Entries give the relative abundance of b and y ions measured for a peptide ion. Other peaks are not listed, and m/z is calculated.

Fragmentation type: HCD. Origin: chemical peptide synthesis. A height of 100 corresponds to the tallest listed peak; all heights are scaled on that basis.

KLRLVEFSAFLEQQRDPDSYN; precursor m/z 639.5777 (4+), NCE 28
133.061	100% (y1)
242.186	2% (b2)
296.124	14% (y2)
443.779	2% (b7^2+)
487.295	7% (b8^2+)
522.814	25% (b9^2+)
596.348	43% (b10^2+)
652.890	31% (b11^2+)
654.358	14% (b16^3+)
717.411	21% (b12^2+)
754.062	11% (b19^3+)
781.440	10% (b13^2+)
845.470	6% (b14^2+)
923.520	7% (b15^2+)
981.034	23% (b16^2+)
1044.620	9% (b9)
1087.074	12% (b18^2+)
1130.590	21% (b19^2+)
1191.688	6% (b10)

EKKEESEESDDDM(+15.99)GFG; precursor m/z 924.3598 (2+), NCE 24
223.108	16% (y2)
427.165	23% (y4)
515.282	13% (b4)
542.192	14% (y5)
644.325	15% (b5)
711.281	19% (b12^2+)
784.799	45% (b13^2+)
813.310	42% (b14^2+)
859.839	22% (y15^2+)
860.400	20% (b7)
886.844	100% (b15^2+)
989.442	40% (b8)
1191.501	16% (b10)
1306.528	15% (b11)
1421.555	33% (b12)

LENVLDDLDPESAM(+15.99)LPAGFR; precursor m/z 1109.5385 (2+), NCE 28
175.119	7% (y1)
243.134	5% (b2)
357.177	33% (b3)
379.209	7% (y3)
450.246	4% (y4)
456.245	35% (b4)
547.299	65% (y5)
569.329	13% (b5)
660.383	9% (y6)
684.356	12% (b6)
799.383	15% (b7)
807.418	10% (y7)
878.455	9% (y8)
912.467	11% (b8)
965.487	12% (y9)
1027.494	25% (b9)
1191.583	100% (y11)
1306.610	32% (y12)
1419.694	11% (y13)
1534.721	11% (y14)
1649.748	15% (y15)
1762.832	8% (y16)

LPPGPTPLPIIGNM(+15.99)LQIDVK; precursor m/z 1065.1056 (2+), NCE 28
147.113	4% (y1)
211.144	18% (b2)
246.181	12% (y2)
308.197	2% (b3)
361.208	6% (y3)
365.218	5% (b4)
474.292	6% (y4)
563.319	8% (b6)
602.351	1% (y5)
660.372	1% (b7)
715.435	1% (y6)
773.456	14% (b8)
783.950	1% (y14^2+)
870.508	3% (b9)
883.000	3% (y16^2+)
911.511	1% (y17^2+)
960.037	32% (y18^2+)
983.592	8% (b10)
1008.564	100% (y19^2+)
1096.677	6% (b11)
1146.619	4% (y10)
1356.755	11% (y12)
1566.892	6% (y14)
1919.067	3% (y18)

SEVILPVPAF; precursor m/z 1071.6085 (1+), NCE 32
166.086	1% (y1)
217.082	19% (b2)
237.123	4% (y2)
316.150	79% (b3)
334.176	100% (y3)
429.234	46% (b4)
433.245	3% (y4)
530.297	9% (y5)
542.318	8% (b5)
639.371	6% (b6)
643.381	3% (y6)
738.440	1% (b7)
835.492	1% (b8)
906.529	1% (b9)

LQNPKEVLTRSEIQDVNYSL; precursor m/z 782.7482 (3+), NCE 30
132.102	29% (y1)
219.134	68% (y2)
242.150	39% (b2)
356.193	20% (b3)
382.197	8% (y3)
405.229	1% (b7^2+)
453.246	1% (b4)
496.240	1% (y4)
590.346	2% (b10^2+)
595.309	2% (y5)
698.383	22% (b12^2+)
710.383	26% (b6)
754.925	27% (b13^2+)
809.452	5% (b7)
818.954	27% (b14^2+)
876.468	100% (b15^2+)
926.002	39% (b16^2+)
983.024	86% (b17^2+)
1064.555	11% (b18^2+)
1395.759	3% (b12)
1508.843	2% (b13)

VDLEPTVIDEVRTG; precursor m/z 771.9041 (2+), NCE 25
177.087	1% (y2)
215.103	7% (b2)
328.187	24% (b3)
333.188	5% (y3)
432.257	4% (y4)
457.229	32% (b4)
543.793	50% (y10^2+)
554.282	1% (b5)
561.299	4% (y5)
608.314	5% (y11^2+)
655.330	2% (b6)
664.856	3% (y12^2+)
676.326	12% (y6)
683.864	2% (b12^2+)
722.370	1% (y13^2+)
734.388	1% (b13^2+)
754.398	6% (b7)
789.410	21% (y7)
867.482	2% (b8)
888.479	6% (y8)
982.509	1% (b9)
989.526	4% (y9)
1086.579	100% (y10)
1111.552	1% (b10)
1210.620	1% (b11)
1215.622	8% (y11)
1328.706	2% (y12)
1443.733	1% (y13)

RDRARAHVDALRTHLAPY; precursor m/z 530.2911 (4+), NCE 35
167.096	1% (b4^3+)
182.081	10% (y1)
272.135	6% (b2)
279.134	100% (y2)
328.191	1% (b5^2+)
350.171	4% (y3)
359.860	1% (b9^3+)
386.208	1% (y10^3+)
428.236	1% (b3)
432.239	1% (b7^2+)
473.268	1% (b12^3+)
481.773	1% (b8^2+)
506.950	1% (b13^3+)
539.287	7% (b9^2+)
540.630	1% (y14^3+)
552.636	32% (b14^3+)
590.331	28% (b15^3+)
614.010	62% (b16^3+)
616.343	1% (y16^3+)
646.361	1% (b17^3+)